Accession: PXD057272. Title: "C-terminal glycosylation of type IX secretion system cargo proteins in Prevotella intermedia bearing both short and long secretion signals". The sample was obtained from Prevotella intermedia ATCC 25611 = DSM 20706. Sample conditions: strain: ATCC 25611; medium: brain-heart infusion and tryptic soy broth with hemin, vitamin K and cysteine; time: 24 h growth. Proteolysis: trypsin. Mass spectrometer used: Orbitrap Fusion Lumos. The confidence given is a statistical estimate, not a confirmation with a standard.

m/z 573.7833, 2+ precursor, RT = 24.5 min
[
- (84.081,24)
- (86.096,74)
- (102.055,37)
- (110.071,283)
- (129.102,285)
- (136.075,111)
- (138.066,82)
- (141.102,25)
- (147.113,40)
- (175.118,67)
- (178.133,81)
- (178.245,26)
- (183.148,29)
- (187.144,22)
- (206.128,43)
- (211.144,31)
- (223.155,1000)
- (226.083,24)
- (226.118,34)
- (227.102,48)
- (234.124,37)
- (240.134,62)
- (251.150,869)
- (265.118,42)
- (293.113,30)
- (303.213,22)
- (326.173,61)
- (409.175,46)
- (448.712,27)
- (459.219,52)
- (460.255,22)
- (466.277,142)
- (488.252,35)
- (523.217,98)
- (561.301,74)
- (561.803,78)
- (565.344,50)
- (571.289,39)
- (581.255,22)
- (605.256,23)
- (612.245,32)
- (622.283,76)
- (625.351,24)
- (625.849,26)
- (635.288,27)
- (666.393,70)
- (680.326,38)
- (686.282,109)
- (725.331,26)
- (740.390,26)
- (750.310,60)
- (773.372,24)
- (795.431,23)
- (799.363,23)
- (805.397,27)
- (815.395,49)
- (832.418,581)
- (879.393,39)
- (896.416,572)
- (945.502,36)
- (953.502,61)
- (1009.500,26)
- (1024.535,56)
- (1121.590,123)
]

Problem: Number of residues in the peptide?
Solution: The peptide has 9 residues.

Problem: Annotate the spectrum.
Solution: K-NH3 immonium 84.08 | L/I immonium 86.10 | H immonium 110.07 | y1-H2O 129.10 | Y immonium 136.08 | y1 147.11 | int. LP-CO 183.15 | int. LP 211.14 | a2 223.16 | b2 251.15 | y3 409.18 | y7++ 448.71 | y4-CH4SO 459.22 | int. PIYN 488.25 | y4 523.22 | y5-CH4SO 622.28 | int. PIYNM(ox) 635.29 | y5 686.28 | int. PIYNM(ox)D 750.31 | y6 799.36 | y7-CH4SO 832.42 | y7-NH3 879.39 | y7 896.42 | y8-CH4SO 945.50 | y8 1009.50

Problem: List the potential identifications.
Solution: HLPIYNM(ox)DK, probability 0.99

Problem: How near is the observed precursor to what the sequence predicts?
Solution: Computed m/z 573.7842, giving -1.6 ppm error.

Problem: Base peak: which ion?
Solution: The peak at m/z 223.155 is a2: the first 2 residues (HL), charge 1+, minus CO.